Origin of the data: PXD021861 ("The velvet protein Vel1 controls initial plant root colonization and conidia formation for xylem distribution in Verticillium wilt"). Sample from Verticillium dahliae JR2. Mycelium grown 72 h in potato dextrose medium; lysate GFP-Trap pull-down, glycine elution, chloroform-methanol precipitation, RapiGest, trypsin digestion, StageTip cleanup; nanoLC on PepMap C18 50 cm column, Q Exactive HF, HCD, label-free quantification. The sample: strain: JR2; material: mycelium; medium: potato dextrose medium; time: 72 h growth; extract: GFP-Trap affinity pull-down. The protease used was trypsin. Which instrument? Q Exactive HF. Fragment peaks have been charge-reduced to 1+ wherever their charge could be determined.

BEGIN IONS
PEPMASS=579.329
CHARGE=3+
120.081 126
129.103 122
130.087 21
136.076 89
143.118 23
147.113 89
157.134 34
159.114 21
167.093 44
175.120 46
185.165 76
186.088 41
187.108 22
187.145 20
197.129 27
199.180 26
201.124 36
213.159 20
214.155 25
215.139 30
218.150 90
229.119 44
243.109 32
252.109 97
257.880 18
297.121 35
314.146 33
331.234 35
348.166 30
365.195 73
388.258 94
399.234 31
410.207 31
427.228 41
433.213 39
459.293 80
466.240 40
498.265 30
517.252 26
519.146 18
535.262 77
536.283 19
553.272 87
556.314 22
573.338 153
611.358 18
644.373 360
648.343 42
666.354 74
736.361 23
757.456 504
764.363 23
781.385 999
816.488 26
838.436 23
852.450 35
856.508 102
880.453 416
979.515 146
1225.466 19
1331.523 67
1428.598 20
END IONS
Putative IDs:
* (+57.02)-HGITSLDVVIANAGIAK | 55%
* H(+57.02)GITSLDVVIANAGIAK | 20%
* another sequence or form | 25%
These differ only in where the modification sits.
Precursor neutral mass: 1734.965 Da
Ion assignments (top candidate): 129.103 [y1-H2O] | 130.087 [y1-NH3] | 147.113 [y1] | 167.093 [a1] | 185.165 [int. VI-CO] | 186.088 [int. AN] | 187.145 [int. IT-CO] | 197.129 [int. IT-H2O] | 201.124 [y2-NH3] | 213.159 [int. VI] | 215.139 [int. IT] | 218.150 [y2] | 229.119 [int. LD] | 243.109 [int. NAG] | 252.109 [b2] | 314.146 [int. ANAG] | 331.234 [y3] | 365.195 [b3] | 388.258 [y4] | 459.293 [y5] | 466.240 [b4] | 535.262 [b5-H2O] | 553.272 [b5] | 556.314 [y6-NH3] | 573.338 [y6] | 644.373 [y7] | 648.343 [b6-H2O] | 666.354 [b6] | 757.456 [y8] | 781.385 [b7] | 880.453 [b8] | 979.515 [b9]